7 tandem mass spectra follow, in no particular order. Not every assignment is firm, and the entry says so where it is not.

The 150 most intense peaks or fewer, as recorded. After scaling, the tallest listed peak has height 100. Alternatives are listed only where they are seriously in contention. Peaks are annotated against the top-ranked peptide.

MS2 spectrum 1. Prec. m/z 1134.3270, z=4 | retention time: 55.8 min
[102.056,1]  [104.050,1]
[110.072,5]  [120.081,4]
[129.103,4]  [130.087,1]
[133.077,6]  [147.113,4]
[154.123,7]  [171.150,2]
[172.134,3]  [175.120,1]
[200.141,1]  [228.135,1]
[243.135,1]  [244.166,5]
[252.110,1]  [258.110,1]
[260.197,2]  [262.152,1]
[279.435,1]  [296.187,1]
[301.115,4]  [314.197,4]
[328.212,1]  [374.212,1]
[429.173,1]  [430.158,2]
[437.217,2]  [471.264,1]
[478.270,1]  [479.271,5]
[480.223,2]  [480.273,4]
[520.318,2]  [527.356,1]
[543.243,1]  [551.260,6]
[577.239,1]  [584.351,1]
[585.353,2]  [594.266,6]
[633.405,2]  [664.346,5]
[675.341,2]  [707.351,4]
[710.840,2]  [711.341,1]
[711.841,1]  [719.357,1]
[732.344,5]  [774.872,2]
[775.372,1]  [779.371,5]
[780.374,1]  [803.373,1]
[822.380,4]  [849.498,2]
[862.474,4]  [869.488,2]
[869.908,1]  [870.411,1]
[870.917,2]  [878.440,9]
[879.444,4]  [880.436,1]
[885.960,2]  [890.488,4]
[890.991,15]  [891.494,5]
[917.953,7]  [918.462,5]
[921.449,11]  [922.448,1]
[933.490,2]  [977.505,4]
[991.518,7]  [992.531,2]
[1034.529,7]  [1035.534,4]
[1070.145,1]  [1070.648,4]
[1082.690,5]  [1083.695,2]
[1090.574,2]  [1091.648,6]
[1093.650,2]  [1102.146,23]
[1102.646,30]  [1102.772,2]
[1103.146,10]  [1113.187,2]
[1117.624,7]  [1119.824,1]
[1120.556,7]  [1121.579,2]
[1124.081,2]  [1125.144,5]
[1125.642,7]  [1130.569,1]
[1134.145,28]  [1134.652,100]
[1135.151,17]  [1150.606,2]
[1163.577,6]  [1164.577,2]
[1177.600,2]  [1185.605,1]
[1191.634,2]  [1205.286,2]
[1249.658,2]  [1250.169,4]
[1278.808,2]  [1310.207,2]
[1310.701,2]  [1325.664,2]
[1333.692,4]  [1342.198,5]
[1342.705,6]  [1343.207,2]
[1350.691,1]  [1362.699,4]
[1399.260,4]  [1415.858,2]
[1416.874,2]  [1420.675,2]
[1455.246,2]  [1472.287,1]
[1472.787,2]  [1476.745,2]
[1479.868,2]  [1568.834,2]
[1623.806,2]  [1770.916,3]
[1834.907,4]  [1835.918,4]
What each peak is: y1 +K = 147.113, y2 +I = 260.197, y4 +M[+15.9949]L = 520.318, y5 +I = 633.405, y7 +ND = 862.474, y8 +D = 977.505, y9 +L = 1090.574, y10 +T = 1191.634, y12 +GN = 1362.699, y13 +N = 1476.745, y14 +F = 1623.806, y16 +PN = 1834.907, y16++ = 917.953, y22++ = 1249.658, y24++ +NA = 1342.198, y26++ +FI = 1472.287, y32+++ = 1205.286, b4 = 480.223, b5 +N = 594.266, b6 +I = 707.351, b7 +D = 822.380, b8 +V = 921.449, b9 +L = 1034.529, b10 +E = 1163.577, b13++ +GNE = 732.344, b15++ +QF = 869.908, b24++ = 1350.691, y1-NH3 = 130.087, y16-CH4SO = 1770.916, y16-CH4SO++ = 885.960, y24-CH4SO++ = 1310.207, y24-NH3++ = 1333.692, b5-NH3 = 577.239, a1 = 129.103, internal EGN = 301.115, internal IM[+15.9949]L = 374.212, internal GNEQ = 429.173, internal EGNE = 430.158, immonium E = 102.056, immonium H = 110.072, immonium F = 120.081, b15++ 13C = 870.411, b15++ 13C2 = 870.917, y16++ 13C = 918.462, b8 13C = 922.448, b9 13C = 1035.534, b10 13C = 1164.577, y22++ 13C = 1250.169, y24-CH4SO++ 13C = 1310.701, y24++ 13C = 1342.705, y24++ 13C2 = 1343.207, y26++ 13C = 1472.787, y16 13C = 1835.918
Call: [+43.0058]-LGEHNIDVLEGNEQFINAAKIITHPNFNGNTLDNDIM[+15.9949]LIK
Posterior probability: 60%
Not ruled out: anything else - 40%

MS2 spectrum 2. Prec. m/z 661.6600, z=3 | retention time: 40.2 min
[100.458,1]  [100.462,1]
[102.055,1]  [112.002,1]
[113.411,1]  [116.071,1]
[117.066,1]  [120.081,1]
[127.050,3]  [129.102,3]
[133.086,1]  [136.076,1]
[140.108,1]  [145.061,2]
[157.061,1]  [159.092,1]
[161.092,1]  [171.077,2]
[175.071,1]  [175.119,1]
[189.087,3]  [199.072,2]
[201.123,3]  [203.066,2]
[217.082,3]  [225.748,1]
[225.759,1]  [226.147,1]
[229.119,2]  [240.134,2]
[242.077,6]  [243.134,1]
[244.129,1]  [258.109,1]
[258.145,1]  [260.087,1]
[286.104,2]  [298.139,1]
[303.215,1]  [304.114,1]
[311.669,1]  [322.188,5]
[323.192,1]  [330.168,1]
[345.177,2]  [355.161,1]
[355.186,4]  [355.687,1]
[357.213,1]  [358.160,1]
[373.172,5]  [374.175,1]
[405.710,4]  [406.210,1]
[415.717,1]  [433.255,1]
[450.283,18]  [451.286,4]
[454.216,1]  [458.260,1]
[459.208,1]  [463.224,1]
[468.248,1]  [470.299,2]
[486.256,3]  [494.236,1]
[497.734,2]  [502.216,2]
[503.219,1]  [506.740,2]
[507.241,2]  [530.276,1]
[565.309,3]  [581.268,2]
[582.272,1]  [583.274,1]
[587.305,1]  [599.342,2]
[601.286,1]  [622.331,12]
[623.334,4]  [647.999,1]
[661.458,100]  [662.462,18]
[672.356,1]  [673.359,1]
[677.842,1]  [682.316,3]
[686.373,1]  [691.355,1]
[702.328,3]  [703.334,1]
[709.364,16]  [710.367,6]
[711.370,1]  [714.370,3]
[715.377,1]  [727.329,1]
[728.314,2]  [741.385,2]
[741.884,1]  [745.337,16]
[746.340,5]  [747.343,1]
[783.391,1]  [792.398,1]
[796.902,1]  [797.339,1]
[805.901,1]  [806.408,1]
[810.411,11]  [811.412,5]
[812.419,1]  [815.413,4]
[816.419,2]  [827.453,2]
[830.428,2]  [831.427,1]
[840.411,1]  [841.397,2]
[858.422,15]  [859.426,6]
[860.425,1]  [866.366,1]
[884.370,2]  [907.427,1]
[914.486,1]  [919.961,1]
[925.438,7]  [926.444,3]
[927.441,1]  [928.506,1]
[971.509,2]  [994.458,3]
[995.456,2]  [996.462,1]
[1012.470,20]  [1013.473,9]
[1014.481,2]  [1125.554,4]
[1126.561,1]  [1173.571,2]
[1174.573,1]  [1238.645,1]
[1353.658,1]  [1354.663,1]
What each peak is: y2 +RK = 303.215, y3 +F = 450.283, y4 +D = 565.309, y5 +G = 622.331, y5++ = 311.669, y6 +S = 709.364, y6++ = 355.186, y7 +T = 810.411, y7++ = 405.710, y8 +D = 925.438, y8++ = 463.224, y9 +S = 1012.470, y9++ = 506.740, y10 +I = 1125.554, y11 +I = 1238.645, y12 +D = 1353.658, y13++ +K = 741.385, y14++ +E = 805.901, y16++ +DL = 919.961, b1 +[+43.0058]-T = 145.061, b2 +D = 260.087, b3 +L = 373.172, b4 +E = 502.216, b6 +KD = 745.337, b7 +I = 858.422, b8 +I = 971.509, b8++ = 486.256, b10 +SD = 1173.571, y1-H2O = 129.102, y3-NH3 = 433.255, y6-H2O = 691.355, y7-H2O = 792.398, y8-H2O = 907.427, y8-H2O++ = 454.216, y9-H2O = 994.458, y9-H2O++ = 497.734, y14-H2O++ = 796.902, b2-H2O = 242.077, b3-H2O = 355.161, b6-H2O = 727.329, b6-NH3 = 728.314, b7-H2O = 840.411, b7-NH3 = 841.397, a1 = 117.066, a3 = 345.177, a7 = 830.428, internal TS-CO = 161.092, internal TS-H2O = 171.077, internal SD-CO = 175.071, internal TS = 189.087, internal DT-H2O = 199.072, internal IS = 201.123, internal SD = 203.066, internal DT = 217.082, internal DL = 229.119, internal EK-H2O = 240.134, internal LE = 243.134, internal KD = 244.129, internal EK = 258.145, internal SDT-H2O = 286.104, internal SDT = 304.114, internal KDI = 357.213, internal DLE = 358.160, internal KDII = 470.299, immonium E = 102.055, immonium F = 120.081, y6++ 13C = 355.687, b3 13C = 374.175, y7++ 13C = 406.210, y3 13C = 451.286, b4 13C = 503.219, y9++ 13C = 507.241, y5 13C = 623.334, y6 13C = 710.367, y6 13C2 = 711.370, y13++ 13C = 741.884, b6 13C = 746.340, b6 13C2 = 747.343, y14++ 13C = 806.408, y7 13C = 811.412, y7 13C2 = 812.419, a7 13C = 831.427, b7 13C = 859.426, b7 13C2 = 860.425, y8 13C = 926.444, y8 13C2 = 927.441, y9-H2O 13C = 995.456, y9-H2O 13C2 = 996.462, y9 13C = 1013.473, y9 13C2 = 1014.481, y10 13C = 1126.561, b10 13C = 1174.573, y12 13C = 1354.663
Call: [+43.0058]-TDLEKDIISDTSGDFRK
Posterior probability: 90%
Theoretical neutral mass: 1981.9593 Da
Explained intensity: 61%
Bond coverage: 15 of 16
Protein: Annexin A2 (Anxa2, P07356)

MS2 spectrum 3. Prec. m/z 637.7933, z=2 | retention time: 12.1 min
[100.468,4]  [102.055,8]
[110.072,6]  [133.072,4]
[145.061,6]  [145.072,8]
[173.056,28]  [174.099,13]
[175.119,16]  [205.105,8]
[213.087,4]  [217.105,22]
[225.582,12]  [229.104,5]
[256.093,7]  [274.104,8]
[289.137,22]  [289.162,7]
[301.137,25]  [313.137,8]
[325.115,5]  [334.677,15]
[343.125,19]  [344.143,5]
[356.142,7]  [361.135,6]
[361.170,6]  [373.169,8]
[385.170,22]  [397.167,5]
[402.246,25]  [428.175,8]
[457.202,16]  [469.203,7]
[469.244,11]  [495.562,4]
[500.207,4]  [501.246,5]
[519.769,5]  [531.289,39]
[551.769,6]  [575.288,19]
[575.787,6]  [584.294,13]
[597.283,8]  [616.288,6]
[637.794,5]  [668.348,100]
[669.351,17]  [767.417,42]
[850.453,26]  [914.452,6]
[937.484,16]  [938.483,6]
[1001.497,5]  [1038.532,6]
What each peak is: y1 +R = 175.119, y2 +N = 289.162, y3 +L = 402.246, y4 +E = 531.289, y5 +H = 668.348, y5++ = 334.677, y6 +V = 767.417, y7 +M[+15.9949] = 914.452, y8++ +S = 501.246, y9++ +T = 551.769, b1 +[+43.0058]-E = 173.056, b2 +T = 274.104, b3 +S = 361.135, y7-CH4SO = 850.453, y8-CH4SO = 937.484, y8-CH4SO++ = 469.244, y9-CH4SO = 1038.532, y9-CH4SO++ = 519.769, b2-H2O = 256.093, b3-H2O = 343.125, a1 = 145.061, p++ = 637.794, immonium E = 102.055, immonium H = 110.072, y5 13C = 669.351, y8-CH4SO 13C = 938.483
Call: [+43.0058]-ETSM[+15.9949]VHELNR
Posterior probability: 90%
Theoretical neutral mass: 1273.5721 Da
Explained intensity: 60%
Bond coverage: 9 of 9
Protein: Protein transport protein Sec61 subunit alpha isoform 1 (Sec61a1, P61620)

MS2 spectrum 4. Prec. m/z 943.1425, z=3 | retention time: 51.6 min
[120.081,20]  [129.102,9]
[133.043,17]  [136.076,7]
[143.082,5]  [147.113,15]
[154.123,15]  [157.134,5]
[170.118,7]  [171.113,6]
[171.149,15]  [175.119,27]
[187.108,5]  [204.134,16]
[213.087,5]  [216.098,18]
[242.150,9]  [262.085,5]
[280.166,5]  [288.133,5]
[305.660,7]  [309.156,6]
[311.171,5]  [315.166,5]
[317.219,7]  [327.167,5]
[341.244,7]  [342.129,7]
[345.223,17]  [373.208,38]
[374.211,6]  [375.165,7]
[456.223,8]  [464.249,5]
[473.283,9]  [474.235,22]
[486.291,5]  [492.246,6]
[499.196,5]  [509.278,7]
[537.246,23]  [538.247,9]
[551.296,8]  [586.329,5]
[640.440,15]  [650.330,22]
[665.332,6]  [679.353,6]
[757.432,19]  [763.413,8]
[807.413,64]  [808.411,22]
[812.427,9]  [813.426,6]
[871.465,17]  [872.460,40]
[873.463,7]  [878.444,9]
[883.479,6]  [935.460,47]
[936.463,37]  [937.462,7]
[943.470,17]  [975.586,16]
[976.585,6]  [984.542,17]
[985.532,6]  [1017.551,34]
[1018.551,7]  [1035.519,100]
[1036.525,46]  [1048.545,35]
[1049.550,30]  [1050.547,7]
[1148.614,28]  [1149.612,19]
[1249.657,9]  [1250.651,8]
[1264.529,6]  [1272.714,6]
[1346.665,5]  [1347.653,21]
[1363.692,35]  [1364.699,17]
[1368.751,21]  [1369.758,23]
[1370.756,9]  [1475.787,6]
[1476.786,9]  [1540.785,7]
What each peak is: y1 +R = 175.119, y3 +GL = 345.223, y4 +Q = 473.283, y7 +NAV = 757.432, y8 +D = 872.460, y9 +Y = 1035.519, y10 +I = 1148.614, y11 +T = 1249.657, y12 +N = 1363.692, b1 +[+43.0058]-V = 143.082, b5 = 551.296, b6 +Q = 679.353, b7 +Q = 807.413, b9 +PL = 1017.551, b9++ = 509.278, y12-NH3 = 1346.665, b12-H2O = 1347.653, internal GL = 171.113, internal SV = 187.108, internal NT = 216.098, internal C[+57.0215]T = 262.085, internal VNT = 315.166, internal NTIY = 492.246, immonium C(cam) = 133.043, immonium Y = 136.076, b7 13C = 808.411, y8 13C = 873.463, b9 13C = 1018.551, y9 13C = 1036.525, y10 13C = 1149.612, y11 13C = 1250.651, y12 13C = 1364.699
Call: [+43.0058]-VTGLHQQPLC[+57.0215]TSVNTIYDNAVQGLR
Posterior probability: 85%
Not ruled out: anything else - 15%
Theoretical neutral mass: 2826.4083 Da
Explained intensity: 47%
Bond coverage: 14 of 24
Protein: Leucine-rich repeat-containing protein 59 (Lrrc59, Q922Q8)

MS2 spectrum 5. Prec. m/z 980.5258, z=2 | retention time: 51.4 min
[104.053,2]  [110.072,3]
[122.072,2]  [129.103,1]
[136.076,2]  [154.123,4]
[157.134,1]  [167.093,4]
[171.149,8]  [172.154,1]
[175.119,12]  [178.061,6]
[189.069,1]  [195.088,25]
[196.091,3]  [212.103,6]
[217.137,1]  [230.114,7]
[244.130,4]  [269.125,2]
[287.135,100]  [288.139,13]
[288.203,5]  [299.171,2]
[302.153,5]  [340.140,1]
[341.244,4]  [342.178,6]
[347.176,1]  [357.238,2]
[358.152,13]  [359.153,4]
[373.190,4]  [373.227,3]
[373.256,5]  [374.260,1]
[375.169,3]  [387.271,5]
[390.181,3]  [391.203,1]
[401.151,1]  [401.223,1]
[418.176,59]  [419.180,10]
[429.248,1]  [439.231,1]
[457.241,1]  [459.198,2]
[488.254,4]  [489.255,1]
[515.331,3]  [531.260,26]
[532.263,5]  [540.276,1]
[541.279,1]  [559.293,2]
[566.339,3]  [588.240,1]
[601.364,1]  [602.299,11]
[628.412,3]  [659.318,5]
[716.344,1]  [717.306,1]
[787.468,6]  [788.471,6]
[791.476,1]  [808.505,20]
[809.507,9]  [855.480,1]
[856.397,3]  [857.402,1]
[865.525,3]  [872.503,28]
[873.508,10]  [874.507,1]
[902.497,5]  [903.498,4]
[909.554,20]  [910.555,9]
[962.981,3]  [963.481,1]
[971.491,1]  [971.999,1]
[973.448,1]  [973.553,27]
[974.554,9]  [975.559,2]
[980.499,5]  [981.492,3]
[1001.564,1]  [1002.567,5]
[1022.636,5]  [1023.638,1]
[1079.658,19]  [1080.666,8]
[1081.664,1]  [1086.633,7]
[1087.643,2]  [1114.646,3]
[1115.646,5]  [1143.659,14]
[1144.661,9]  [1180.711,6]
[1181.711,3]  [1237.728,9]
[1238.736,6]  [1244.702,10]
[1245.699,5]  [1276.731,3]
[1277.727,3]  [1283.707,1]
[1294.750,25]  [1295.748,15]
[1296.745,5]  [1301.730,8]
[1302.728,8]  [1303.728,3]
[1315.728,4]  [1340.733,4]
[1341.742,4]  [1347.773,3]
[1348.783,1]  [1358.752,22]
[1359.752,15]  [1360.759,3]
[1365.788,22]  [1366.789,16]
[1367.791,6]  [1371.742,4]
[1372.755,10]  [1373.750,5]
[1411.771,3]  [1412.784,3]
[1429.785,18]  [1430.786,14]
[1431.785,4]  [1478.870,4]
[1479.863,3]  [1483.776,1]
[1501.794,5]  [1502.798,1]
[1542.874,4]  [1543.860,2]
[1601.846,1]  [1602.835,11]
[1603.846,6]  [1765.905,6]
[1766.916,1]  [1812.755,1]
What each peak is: y1 +R = 175.119, y2 +I = 288.203, y3 +V = 387.271, y4 +Q = 515.331, y5 +L = 628.412, y7 +PM[+15.9949] = 872.503, y8 +T = 973.553, y9 +I = 1086.633, y10 +G = 1143.659, y11 +T = 1244.702, y12 +G = 1301.730, y13 +G = 1358.752, y14 +A = 1429.785, y15 +I = 1542.874, b2 +[+43.0058]-SV = 230.114, b3 +G = 287.135, b4 +M = 418.176, b5 +I = 531.260, b6 +A = 602.299, b7 +G = 659.318, b8 +G = 716.344, y7-CH4SO = 808.505, y7-NH3 = 855.480, y8-CH4SO = 909.554, y9-CH4SO = 1022.636, y10-CH4SO = 1079.658, y11-CH4SO = 1180.711, y12-CH4SO = 1237.728, y12-H2O = 1283.707, y13-CH4SO = 1294.750, y13-H2O = 1340.733, y14-CH4SO = 1365.788, y14-H2O = 1411.771, y15-CH4SO = 1478.870, b2-H2O = 212.103, b3-H2O = 269.125, b10-H2O = 856.397, a4 = 390.181, internal GM = 189.069, internal VGM = 288.139, internal IAGG = 299.171, internal GMI = 302.153, internal GMIA = 373.190, internal VGMI = 401.223, internal M[+15.9949]LQV = 488.254, immonium M = 104.053, b4 13C = 419.180, internal M[+15.9949]LQV 13C = 489.255, b5 13C = 532.263, y7-CH4SO 13C = 809.507, b10-H2O 13C = 857.402, y7 13C = 873.508, y7 13C2 = 874.507, y8-CH4SO 13C = 910.555, y8 13C = 974.554, y8 13C2 = 975.559, y9-CH4SO 13C = 1023.638, y10-CH4SO 13C = 1080.666, y10-CH4SO 13C2 = 1081.664, y9 13C = 1087.643, y10 13C = 1144.661, y11-CH4SO 13C = 1181.711, y12-CH4SO 13C = 1238.736, y11 13C = 1245.699, y13-CH4SO 13C = 1295.748, y13-CH4SO 13C2 = 1296.745, y12 13C = 1302.728, y12 13C2 = 1303.728, y13-H2O 13C = 1341.742, y13 13C = 1359.752, y13 13C2 = 1360.759, y14-CH4SO 13C = 1366.789, y14-CH4SO 13C2 = 1367.791, y14-H2O 13C = 1412.784, y14 13C = 1430.786, y14 13C2 = 1431.785, y15-CH4SO 13C = 1479.863
Call: [+43.0058]-SVGMIAGGTGITPM[+15.9949]LQVIR
Posterior probability: 90%
Theoretical neutral mass: 1959.0282 Da
Explained intensity: 75%
Bond coverage: 16 of 18
Protein: NADH-cytochrome b5 reductase 3 (Cyb5r3, Q9DCN2)

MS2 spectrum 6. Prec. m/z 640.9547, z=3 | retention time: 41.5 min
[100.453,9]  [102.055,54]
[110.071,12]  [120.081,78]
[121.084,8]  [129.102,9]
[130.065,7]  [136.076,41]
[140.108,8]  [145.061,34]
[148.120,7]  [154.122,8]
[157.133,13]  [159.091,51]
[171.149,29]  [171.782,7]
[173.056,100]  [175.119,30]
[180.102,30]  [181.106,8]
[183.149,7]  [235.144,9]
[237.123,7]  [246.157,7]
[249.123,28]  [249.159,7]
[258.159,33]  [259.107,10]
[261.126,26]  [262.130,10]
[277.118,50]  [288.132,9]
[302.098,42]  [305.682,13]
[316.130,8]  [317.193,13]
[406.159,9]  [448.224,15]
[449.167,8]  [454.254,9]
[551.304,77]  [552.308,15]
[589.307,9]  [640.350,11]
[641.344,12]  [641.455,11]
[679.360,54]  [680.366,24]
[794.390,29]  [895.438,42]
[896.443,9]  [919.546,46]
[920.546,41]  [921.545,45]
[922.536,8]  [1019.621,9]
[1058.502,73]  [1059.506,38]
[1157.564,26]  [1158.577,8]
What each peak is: y1 +R = 175.119, y2 +A = 246.157, y3 +A = 317.193, y4 +H = 454.254, y5 +P = 551.304, y6 +Q = 679.360, y7 +D = 794.390, y8 +T = 895.438, y8++ = 448.224, y9 +Y = 1058.502, y10 +V = 1157.564, b1 +[+43.0058]-E = 173.056, b2 +E = 302.098, b3 +F = 449.167, a1 = 145.061, internal EF-CO = 249.123, internal EF-H2O = 259.107, internal EF = 277.118, internal EW-CO = 288.132, internal EW = 316.130, internal EFE = 406.159, immonium E = 102.055, immonium H = 110.071, immonium F = 120.081, immonium Y = 136.076, immonium W = 159.091, immonium F 13C = 121.084, y5 13C = 552.308, y6 13C = 680.366, y8 13C = 896.443, y9 13C = 1059.506, y10 13C = 1158.577
Call: [+43.0058]-EEFEWVYTDQPHAAR
Posterior probability: 90%
Theoretical neutral mass: 1919.8438 Da
Explained intensity: 70%
Bond coverage: 13 of 14
Protein: Sphingolipid delta(4)-desaturase DES1 (Degs1, O09005)

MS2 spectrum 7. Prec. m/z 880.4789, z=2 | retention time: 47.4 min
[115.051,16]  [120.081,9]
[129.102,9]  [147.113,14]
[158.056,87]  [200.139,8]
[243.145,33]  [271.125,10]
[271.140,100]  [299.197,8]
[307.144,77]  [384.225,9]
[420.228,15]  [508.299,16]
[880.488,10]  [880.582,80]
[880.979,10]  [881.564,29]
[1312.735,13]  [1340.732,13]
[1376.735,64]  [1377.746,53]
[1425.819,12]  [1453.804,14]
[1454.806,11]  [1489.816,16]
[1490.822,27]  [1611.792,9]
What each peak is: y1 +K = 147.113, y2 +C[+57.0215] = 307.144, y3 +I = 420.228, y12 = 1376.735, y13 +L = 1489.816, b1 +[+43.0058]-N = 158.056, b2 +I = 271.140, b3 +L = 384.225, b12 = 1340.732, b13 +I = 1453.804, y1-H2O = 129.102, a2 = 243.145, a12 = 1312.735, a13 = 1425.819, internal GG = 115.051, immonium F = 120.081, y12 13C = 1377.746, b13 13C = 1454.806, y13 13C = 1490.822
Call: [+43.0058]-NILGGTVFREPIIC[+57.0215]K
Posterior probability: 40%
Not ruled out: anything else - 60%

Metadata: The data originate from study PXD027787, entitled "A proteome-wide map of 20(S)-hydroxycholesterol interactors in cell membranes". The sample analysed here came from Mus musculus. Sample conditions: strain: NIH3T3; material: cell lysate; extract: biotinylated 20(S)-hydroxycholesterol probe pulldown. The protease used was trypsin. Acquired with HCD fragmentation.